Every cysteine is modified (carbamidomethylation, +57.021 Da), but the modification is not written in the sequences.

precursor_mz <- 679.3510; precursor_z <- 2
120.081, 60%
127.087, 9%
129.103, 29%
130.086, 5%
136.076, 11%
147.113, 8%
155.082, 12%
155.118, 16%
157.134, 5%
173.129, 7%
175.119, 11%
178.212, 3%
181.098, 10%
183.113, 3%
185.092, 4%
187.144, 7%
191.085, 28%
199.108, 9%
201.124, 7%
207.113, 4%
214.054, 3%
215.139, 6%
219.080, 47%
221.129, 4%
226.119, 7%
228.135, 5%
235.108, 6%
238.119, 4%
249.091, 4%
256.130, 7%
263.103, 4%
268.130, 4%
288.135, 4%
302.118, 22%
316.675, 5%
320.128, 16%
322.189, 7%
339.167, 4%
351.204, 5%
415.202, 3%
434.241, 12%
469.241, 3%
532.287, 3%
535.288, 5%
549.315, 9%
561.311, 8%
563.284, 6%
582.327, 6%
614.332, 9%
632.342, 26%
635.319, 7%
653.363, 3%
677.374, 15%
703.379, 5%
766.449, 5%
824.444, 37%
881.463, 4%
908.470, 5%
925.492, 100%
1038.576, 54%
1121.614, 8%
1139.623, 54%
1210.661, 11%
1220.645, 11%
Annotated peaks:
m/z 175.119: y1+
m/z 322.189: y2+
m/z 549.315: y4+
m/z 677.374: y5+
m/z 824.444: y6+
m/z 925.492: y7+
m/z 1038.576: y8+
m/z 1139.623: y9+
m/z 1210.661: y10+
m/z 219.080: b2+
m/z 320.128: b3+
m/z 532.287: y4-NH3+
m/z 908.470: y7-NH3+
m/z 1121.614: y9-H2O+
m/z 561.311: y9-H2O++
m/z 155.082: b2-CH4SO+
m/z 256.130: b3-CH4SO+
m/z 302.118: b3-H2O+
m/z 415.202: b4-H2O+
m/z 191.085: a2+
m/z 187.144: internal-TI-CO
m/z 215.139: internal-TI
m/z 228.135: internal-NL
m/z 120.081: immonium F
Proposed sequence: M[Oxidation]ATITFQNLFR
Certainty: 0.99
Could also be: -
Chemical formula: C61H96N16O17S
Calculated monoisotopic mass: 1356.6860 Da
Share of listed intensity explained: 65%
Bond coverage: 9 of 10
Neutral mass: 1356.687 Da
Order taken from the database: N8-L9

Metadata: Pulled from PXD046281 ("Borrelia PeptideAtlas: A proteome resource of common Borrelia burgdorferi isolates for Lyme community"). The sample derives from Borreliella burgdorferi. Recorded for this sample: run type: fraction series; strain: B31-5A4; extract: total proteome, high pH reversed-phase fractionation; fraction: fraction 14.